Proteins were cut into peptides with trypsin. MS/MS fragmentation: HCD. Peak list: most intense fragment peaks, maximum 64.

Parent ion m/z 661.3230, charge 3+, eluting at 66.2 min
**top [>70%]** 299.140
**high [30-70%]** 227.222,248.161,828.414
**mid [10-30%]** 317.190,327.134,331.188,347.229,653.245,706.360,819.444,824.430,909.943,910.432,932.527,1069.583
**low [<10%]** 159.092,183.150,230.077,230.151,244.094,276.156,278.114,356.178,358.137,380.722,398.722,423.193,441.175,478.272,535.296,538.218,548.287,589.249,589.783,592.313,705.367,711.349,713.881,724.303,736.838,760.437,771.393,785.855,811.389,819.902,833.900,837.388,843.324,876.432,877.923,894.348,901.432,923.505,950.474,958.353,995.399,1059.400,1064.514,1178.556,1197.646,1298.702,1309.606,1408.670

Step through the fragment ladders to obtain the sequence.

The precursor has m/z 661.3230 and charge 3+, which gives a neutral mass of 1980.947 Da.

Stepping through the y ions from the C-terminus, beginning from water plus a proton (19.018):
y2 248.161: +229.143 = tentatively K + T, order unknown
y3 347.229: +99.068 = V
y4 478.272: +131.043 = M
y5 592.313: +114.041 = N
y6 706.360: +114.047 = N
y7 819.444: +113.084 = L/I
y8 932.527: +113.083 = L/I
y9 1069.583: +137.056 = H
y10 1197.646: +128.063 = Q
y11 1298.702: +101.056 = T
Delta mass, final y ion to intact peptide (MH+): 683.25 = a gap of unknown composition

Beginning at a proton (1.007), read the b ions from the N-terminus:
b2 327.134: +326.127 = a mass that would fit Y + Y
b3 441.175: +114.041 = N

b 441.175 plus y 1298.702 differs from the neutral mass plus two protons by 243.08 = tentatively D + Q, or E + N, or G + W, order unknown

Partial sequence: [gap 326.127]N[gap 243.08]TQHLLNNMV[gap 229.143]. L = Leu or Ile.

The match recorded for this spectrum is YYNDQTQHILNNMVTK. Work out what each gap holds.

326.127 Da is YY, whose residues add up to 326.127.
243.08 Da is DQ, whose residues add up to 243.086.
229.143 Da is TK, whose residues add up to 229.143.
The peptide's calculated mass is 1980.936 Da.

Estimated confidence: 0.99
Assigned peaks:
230.077	internal ND
230.151	y2-H2O
244.094	internal DQ
248.161	y2
278.114	internal YN
299.140	a2
327.134	b2
347.229	y3
358.137	internal NDQ
441.175	b3
478.272	y4
535.296	y9 2+
592.313	y5
705.367	y12-NH3 2+
706.360	y6
713.881	y12 2+
771.393	y13 2+
819.444	y7
819.902	y14-NH3 2+
828.414	y14 2+
901.432	y15-NH3 2+
909.943	y15 2+
932.527	y8
1069.583	y9
1197.646	y10
1298.702	y11